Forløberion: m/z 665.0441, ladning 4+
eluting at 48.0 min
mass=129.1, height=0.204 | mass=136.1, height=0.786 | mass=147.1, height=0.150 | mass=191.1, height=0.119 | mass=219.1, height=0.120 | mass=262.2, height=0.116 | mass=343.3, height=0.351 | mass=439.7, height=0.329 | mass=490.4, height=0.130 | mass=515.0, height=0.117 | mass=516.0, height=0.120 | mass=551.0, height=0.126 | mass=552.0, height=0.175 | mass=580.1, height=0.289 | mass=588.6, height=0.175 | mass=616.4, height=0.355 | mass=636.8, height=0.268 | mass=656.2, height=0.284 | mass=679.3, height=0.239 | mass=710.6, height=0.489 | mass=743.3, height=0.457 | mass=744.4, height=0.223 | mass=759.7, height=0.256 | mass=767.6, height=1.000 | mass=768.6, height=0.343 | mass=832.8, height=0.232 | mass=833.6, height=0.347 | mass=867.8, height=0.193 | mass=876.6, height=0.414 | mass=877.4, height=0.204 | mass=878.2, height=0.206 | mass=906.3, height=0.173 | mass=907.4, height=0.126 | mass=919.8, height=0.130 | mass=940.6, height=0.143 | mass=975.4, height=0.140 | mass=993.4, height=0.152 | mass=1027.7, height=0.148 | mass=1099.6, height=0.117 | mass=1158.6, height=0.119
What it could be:
* GGHM[Oxidation]DDGGYSMNFNMSSSRGPLPVK - 99%
Mods: oxidation on M4
Explained intensity: 58%
Cleavages seen: 11 of 24
Ion assignments:
- y1-H2O, 129.1
- Y immonium, 136.1
- y1, 147.1
- y3, 343.3
- y11++, 580.1
- y12++, 636.8
- y13++, 710.6
- b8, 743.3
- b8 13C, 744.4
- y14++, 767.6
- y15++, 832.8
- y16++, 876.6
- b9, 906.3
- b9 13C, 907.4
- y9, 940.6
- b10-H2O, 975.4
- b10, 993.4
- y10, 1027.7
- y11, 1158.6

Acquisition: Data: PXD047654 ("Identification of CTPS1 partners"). The sample originates from Homo sapiens. Experimental condition: strain: HEK293T; material: cells; extract: GFP-Trap immunoprecipitate, on-bead tryptic digest. The digest was prepared with trypsin. Setup: Orbitrap Fusion, HCD. Expect fragment mass errors of up to 0.5 m/z.